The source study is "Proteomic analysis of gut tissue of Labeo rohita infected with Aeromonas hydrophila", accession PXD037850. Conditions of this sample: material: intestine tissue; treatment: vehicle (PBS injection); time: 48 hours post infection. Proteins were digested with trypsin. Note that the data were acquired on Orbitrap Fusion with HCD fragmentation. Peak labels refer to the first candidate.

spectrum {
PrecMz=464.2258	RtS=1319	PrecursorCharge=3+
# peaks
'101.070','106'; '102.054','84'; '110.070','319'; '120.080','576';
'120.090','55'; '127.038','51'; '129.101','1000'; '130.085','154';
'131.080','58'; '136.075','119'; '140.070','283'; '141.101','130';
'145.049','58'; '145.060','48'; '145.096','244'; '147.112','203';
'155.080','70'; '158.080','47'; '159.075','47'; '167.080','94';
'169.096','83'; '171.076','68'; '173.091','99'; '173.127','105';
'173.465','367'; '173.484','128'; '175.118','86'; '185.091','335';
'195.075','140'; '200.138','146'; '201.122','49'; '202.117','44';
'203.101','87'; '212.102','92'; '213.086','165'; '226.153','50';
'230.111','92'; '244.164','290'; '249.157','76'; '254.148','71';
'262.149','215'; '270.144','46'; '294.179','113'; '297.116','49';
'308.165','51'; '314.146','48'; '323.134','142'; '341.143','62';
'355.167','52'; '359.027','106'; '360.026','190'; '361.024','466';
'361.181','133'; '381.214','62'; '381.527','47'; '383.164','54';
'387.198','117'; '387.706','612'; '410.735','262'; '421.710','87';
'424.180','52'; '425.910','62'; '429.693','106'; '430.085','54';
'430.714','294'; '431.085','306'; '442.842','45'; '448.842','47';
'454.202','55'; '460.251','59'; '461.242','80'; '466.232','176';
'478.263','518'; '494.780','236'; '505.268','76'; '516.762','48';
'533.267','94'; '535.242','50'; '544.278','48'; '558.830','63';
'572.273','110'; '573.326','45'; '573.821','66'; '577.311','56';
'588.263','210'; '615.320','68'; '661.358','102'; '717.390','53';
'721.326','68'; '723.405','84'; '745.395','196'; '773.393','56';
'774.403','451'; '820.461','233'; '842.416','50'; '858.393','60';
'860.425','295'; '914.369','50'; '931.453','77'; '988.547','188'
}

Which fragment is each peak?
y_1+ +K = 147.112; y_2+ +F = 294.179; y_3+ +S = 381.214; y_4+ +P = 478.263; y_5+ +H = 615.320; y_5++ = 308.165; y_7+ +GT = 773.393; y_7++ = 387.198; y_8+ +S = 860.425; y_8++ = 430.714; y_9+ +A = 931.453; y_9++ = 466.232; y_10++ +T = 516.762; y_1-H2O+ = 129.101; y_1-NH3+ = 130.085; y_4-H2O+ = 460.251; y_4-NH3+ = 461.242; y_8-H2O+ = 842.416; y_8-H2O++ = 421.710; y_11-NH3++ = 572.273; b_2-H2O+ = 213.086; b_3-H2O+ = 341.143; a_1+ = 102.054; a_2+ = 203.101; internal SGTH = 383.164; immonium Q = 101.070; immonium H = 110.070; immonium F = 120.080

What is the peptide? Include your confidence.
ETQTASGTHPSFK
Probability correct: 99%

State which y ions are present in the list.
y1, y2, y3, y4, y5, y7, y8, y9 and y10.

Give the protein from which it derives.
MHC class I (ROHU_008996, A0A498M1E1), residues 219 to 231; the same sequence is also encoded elsewhere (other genes: 2).

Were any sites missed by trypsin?
Missed sites: 0.

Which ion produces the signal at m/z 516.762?
m/z 516.762 is due to y_10++, that is, the last 10 residues (TASGTHPSFK), charge 2+.